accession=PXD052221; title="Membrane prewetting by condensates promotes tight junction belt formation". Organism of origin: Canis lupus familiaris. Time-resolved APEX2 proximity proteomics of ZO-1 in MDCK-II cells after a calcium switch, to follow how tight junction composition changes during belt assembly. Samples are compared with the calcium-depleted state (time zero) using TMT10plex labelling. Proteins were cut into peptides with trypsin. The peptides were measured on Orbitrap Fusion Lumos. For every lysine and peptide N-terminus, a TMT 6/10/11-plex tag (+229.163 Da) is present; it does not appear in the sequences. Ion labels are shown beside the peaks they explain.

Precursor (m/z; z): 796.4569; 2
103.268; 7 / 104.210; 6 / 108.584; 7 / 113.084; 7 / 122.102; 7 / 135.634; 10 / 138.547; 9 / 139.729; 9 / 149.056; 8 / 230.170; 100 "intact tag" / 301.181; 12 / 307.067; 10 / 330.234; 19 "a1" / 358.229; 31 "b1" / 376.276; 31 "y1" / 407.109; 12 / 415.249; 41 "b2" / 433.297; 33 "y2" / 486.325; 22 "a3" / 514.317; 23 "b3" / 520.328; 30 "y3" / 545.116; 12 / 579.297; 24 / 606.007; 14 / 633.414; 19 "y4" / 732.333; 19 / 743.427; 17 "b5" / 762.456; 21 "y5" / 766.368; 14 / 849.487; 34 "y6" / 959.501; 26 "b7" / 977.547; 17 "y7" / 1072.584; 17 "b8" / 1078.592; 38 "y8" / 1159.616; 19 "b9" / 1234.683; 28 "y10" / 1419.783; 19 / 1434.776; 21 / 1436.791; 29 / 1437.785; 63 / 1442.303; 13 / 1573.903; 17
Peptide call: QGVTQSELSGK (secure)
Molecular formula: C62[13C]8H120N16[15N]2O23
Calculated mass: 1590.8983 Da
Precursor error: +0.6 ppm
Share of listed intensity explained: 62%
Species: Canis lupus
Observed mass: 1590.899 Da
Stretches of unproven order: none